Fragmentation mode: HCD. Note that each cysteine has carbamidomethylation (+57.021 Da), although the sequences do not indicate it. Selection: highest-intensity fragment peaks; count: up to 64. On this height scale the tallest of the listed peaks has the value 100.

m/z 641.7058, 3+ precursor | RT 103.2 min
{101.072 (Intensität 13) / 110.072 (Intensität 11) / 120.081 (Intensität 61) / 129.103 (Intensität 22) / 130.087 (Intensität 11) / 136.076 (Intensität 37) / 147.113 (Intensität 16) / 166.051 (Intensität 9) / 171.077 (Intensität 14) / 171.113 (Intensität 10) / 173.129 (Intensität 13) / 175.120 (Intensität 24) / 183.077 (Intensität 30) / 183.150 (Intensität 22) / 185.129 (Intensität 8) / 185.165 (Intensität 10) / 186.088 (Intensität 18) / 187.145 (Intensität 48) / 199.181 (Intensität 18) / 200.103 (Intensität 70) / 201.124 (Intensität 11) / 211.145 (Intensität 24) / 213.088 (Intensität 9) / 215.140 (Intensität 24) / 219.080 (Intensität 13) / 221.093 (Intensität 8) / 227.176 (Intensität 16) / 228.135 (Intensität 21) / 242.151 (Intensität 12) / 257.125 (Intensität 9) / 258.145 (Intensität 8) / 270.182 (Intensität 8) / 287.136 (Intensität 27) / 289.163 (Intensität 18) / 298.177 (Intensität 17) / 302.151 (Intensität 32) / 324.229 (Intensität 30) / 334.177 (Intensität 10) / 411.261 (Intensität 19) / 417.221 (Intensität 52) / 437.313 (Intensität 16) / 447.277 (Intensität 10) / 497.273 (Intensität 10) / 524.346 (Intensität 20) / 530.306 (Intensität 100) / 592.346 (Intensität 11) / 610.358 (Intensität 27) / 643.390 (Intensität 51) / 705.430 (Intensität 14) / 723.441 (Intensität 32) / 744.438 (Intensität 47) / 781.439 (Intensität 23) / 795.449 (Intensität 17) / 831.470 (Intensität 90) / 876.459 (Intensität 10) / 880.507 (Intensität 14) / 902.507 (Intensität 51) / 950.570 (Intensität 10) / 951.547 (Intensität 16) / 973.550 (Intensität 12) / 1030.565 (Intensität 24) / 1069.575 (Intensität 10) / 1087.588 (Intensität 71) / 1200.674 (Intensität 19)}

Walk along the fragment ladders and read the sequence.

Neutral mass 1922.096 Da (precursor m/z 641.7058, 3+).

From the C-terminus, the y series, with water plus one proton (19.018) as its origin:
y1 175.120: +156.102 = R
y2 289.163: +114.043 = N
y3 417.221: +128.058 = Q
y4 530.306: +113.085 = L/I
y5 643.390: +113.084 = L/I
y6 744.438: +101.048 = T
y7 831.470: +87.032 = S
y8 902.507: +71.037 = A
y9 973.550: +71.043 = A
y10 1030.565: +57.015 = G
y11 1087.588: +57.023 = G
y12 1200.674: +113.086 = L/I
End of the y ladder to MH+: 722.43 = residues left unassigned

Here is the b series, read from the N-terminus and starting from a proton (1.007):
b2 200.103: +199.096 = a gap that may be A + Q (this step gives no order)
b3 287.136: +87.033 = S
b5 497.273: +210.137 = a gap that may be L/I + P (this step gives no order)
b6 610.358: +113.085 = L/I
b7 723.441: +113.083 = L/I
b? 950.570: +227.129 = a gap that may be A + R, or L/I + N, or Q + V (this step gives no order)

These singly charged ions give only part of the sequence: [199.096]S[210.137]LLLGGAASTLLQNR. Any L could be I.

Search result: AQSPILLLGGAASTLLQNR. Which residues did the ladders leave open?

199.096 Da is AQ, whose residues add up to 199.096.
210.137 Da is PI, whose residues add up to 210.137.
The peptide's calculated mass is 1922.095 Da.

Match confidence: near certain, 99%
Assigned peaks:
| m/z | ion |
|---|---|
| 101.07 | Q immonium |
| 171.11 | LG internal |
| 175.12 | y1+ |
| 183.08 | b2-NH3+ |
| 183.15 | PI-CO internal |
| 186.09 | GGA internal |
| 187.15 | TL-CO internal |
| 199.18 | IL-CO internal |
| 200.10 | b2+ |
| 211.15 | PI internal |
| 215.14 | TL internal |
| 227.18 | IL internal |
| 228.14 | LGG internal |
| 242.15 | LQ internal |
| 257.13 | GGAA internal |
| 287.14 | b3+ |
| 289.16 | y2+ |
| 298.18 | SPI internal |
| 324.23 | PIL internal |
| 411.26 | SPIL internal |
| 417.22 | y3+ |
| 437.31 | PILL internal |
| 497.27 | b5+ |
| 530.31 | y4+ |
| 592.35 | b6-H2O+ |
| 610.36 | b6+ |
| 643.39 | y5+ |
| 705.43 | b7-H2O+ |
| 723.44 | b7+ |
| 744.44 | y6+ |
| 831.47 | y7+ |
| 902.51 | y8+ |
| 950.57 | b10+ |
| 973.55 | y9+ |
| 1030.57 | y10+ |
| 1069.58 | y11-H2O+ |
| 1087.59 | y11+ |
| 1200.67 | y12+ |